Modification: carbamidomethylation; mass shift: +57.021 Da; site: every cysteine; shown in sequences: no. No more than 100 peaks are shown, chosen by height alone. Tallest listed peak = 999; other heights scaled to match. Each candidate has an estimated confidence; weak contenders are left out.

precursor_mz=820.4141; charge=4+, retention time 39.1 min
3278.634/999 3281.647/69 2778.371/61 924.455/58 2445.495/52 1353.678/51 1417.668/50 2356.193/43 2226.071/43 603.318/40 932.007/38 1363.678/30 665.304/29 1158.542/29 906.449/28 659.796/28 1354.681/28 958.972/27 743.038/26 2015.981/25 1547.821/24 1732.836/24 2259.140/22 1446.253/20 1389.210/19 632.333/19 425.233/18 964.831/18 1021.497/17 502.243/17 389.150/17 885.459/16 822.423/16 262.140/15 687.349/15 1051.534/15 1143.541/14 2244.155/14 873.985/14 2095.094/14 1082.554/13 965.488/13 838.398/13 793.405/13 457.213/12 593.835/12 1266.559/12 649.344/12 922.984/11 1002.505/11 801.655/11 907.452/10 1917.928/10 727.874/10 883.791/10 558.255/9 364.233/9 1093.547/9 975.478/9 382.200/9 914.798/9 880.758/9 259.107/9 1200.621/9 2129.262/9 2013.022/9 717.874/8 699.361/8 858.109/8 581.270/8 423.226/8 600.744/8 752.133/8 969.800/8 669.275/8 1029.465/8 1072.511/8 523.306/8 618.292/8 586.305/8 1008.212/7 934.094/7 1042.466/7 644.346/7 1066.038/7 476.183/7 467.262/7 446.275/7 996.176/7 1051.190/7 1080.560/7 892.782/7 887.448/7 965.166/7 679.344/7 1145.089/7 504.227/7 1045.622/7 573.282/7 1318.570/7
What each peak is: {"262.140": "y2 +DK", "603.318": "y5 +PMI", "906.449": "y8 +TTT", "1021.497": "y9 +D", "1158.542": "y10 +H", "1318.570": "y11 +C", "659.796": "y11^2+", "1417.668": "y12 +V", "958.972": "y17^2+", "2015.981": "y18 +V", "743.038": "y20^3+ +PN", "1353.678": "y24^2+", "1389.210": "y25^2+ +A", "389.150": "b4", "502.243": "b5 +I", "573.282": "b6 +A", "924.455": "b9 +HTI", "632.333": "b12^2+ +KPN", "873.985": "b17^2+", "892.782": "b25^3+", "687.349": "y6-17", "922.984": "b18-17^2+", "2356.193": "b22-17", "1093.547": "precursor^3+", "3278.634": "precursor", "457.213": "int. PMID", "476.183": "int. TDVC", "907.452": "y8 isotope"}
Interpretation: GAEMIAHTIKPNVAIVTDVCHDTTTPMIDK (almost certain)
Elemental formula: C140H232N38O46S3
Theoretical neutral mass: 3277.6145 Da
Matched intensity: 61%
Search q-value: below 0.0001
Organism: Flavobacterium johnsoniae

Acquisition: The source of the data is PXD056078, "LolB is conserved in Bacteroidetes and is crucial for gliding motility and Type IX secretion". The sample under study is from Flavobacterium johnsoniae. Protease for the digest: trypsin. Tandem mass spectra were obtained on timsTOF Pro.